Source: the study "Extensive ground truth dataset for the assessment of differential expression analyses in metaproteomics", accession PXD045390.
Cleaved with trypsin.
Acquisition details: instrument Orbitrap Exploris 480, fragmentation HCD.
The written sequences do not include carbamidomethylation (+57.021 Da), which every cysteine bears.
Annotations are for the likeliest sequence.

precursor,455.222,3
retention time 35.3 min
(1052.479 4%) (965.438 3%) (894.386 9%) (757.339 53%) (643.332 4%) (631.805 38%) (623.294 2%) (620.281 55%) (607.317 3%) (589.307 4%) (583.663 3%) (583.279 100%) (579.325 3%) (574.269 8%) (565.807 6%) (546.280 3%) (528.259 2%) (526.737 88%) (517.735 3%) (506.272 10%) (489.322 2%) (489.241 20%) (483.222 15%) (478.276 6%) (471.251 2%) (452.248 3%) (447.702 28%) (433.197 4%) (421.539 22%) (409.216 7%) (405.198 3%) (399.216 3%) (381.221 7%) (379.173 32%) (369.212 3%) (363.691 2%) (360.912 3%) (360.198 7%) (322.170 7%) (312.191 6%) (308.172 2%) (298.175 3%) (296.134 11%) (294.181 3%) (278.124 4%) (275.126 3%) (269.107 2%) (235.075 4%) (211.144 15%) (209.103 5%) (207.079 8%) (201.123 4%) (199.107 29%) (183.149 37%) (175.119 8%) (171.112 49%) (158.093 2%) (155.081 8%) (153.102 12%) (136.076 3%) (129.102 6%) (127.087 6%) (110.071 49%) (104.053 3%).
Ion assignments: y1 +R 175.119, y3 +NA 360.198, y4 +E 489.241, y5 +M 620.281, y6 +H 757.339, y6^2 379.173, y7^2 +H 447.702, y8 +A 965.438, y8^2 483.222, y9^2 +S 526.737, y10^2 +L 583.279, y11^2 +P 631.805, y11^3 421.539, b2 +TP 199.107, b3 +L 312.191, b6 +SAH 607.317, y1-17 158.093, y9-18^2 517.735, y10-18^2 574.269, y11-17^2 623.294, b3-18 294.181, b5-18 452.248, b6-18 589.307, b7-18^2 363.691, a2 171.112, a6 579.325, internal PL-28 183.149, internal LS 201.123, internal AH 209.103, internal PL 211.144, internal HM 269.107, internal HH 275.126, internal SAH-18 278.124, internal SAH 296.134, internal PLS 298.175, internal PLSA 369.212, internal LSAH 409.216, internal SAHH 433.197, internal PLSAH 506.272, internal PLSAHH 643.332, Imm-M 104.053, Imm-H 110.071
Potential peptides:
  TPLSAHHMENAR - confident
PTMs: none; Formula: C56H90N20O18S; Explained intensity: 87%; Bond coverage: 10 of 11; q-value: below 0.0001; Observed mass: 1362.644 Da; Residues whose order the peaks leave open: N10-A11